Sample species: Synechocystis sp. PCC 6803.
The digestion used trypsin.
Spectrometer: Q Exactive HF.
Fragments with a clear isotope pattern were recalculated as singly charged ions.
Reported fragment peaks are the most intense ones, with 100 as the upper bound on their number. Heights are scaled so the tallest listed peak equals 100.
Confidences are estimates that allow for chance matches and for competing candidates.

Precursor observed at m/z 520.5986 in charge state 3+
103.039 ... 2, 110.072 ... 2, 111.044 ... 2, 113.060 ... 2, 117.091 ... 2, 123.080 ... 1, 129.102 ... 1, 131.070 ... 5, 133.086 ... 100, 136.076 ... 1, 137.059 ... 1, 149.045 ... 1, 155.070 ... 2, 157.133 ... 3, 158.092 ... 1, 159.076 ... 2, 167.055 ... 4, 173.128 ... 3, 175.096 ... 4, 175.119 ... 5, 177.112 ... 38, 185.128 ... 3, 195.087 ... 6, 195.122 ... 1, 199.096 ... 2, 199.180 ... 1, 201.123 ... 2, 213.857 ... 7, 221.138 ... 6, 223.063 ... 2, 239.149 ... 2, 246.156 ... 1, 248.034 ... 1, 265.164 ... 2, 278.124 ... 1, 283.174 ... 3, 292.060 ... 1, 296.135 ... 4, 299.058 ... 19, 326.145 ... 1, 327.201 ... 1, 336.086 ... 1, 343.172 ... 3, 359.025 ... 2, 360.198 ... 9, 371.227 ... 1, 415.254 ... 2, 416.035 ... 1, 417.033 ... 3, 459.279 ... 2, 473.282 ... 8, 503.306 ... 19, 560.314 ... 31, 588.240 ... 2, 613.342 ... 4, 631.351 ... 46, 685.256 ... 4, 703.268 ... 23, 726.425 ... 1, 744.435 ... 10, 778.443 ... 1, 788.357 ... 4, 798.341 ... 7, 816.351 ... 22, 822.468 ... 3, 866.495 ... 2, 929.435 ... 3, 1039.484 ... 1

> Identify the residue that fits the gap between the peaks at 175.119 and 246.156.
gap=71.037; residue=alanine (A); residue mass=71.037

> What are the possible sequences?
GHTYEDILASINAR
Posterior probability: 0.99

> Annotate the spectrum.
631.351 = y6; 560.314 = y5; 703.268 = b6; 816.351 = b7; 744.435 = y7; 360.198 = y3; 473.282 = y4; 798.341 = b7-H2O; 195.087 = b2; 175.119 = y1; 788.357 = a7; 613.342 = y6-H2O; 685.256 = b6-H2O; 296.135 = b3; 185.128 = int(LA); 173.128 = int(SI-CO); 343.172 = y3-NH3; 929.435 = b8; 157.133 = int(LA-CO); 201.123 = int(SI); 110.072 = imm. H; 588.240 = b5; 159.076 = int(AS); 278.124 = b3-H2O; 158.092 = y1-NH3; 246.156 = y2; 726.425 = y7-H2O; 136.076 = imm. Y

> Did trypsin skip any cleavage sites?
Zero.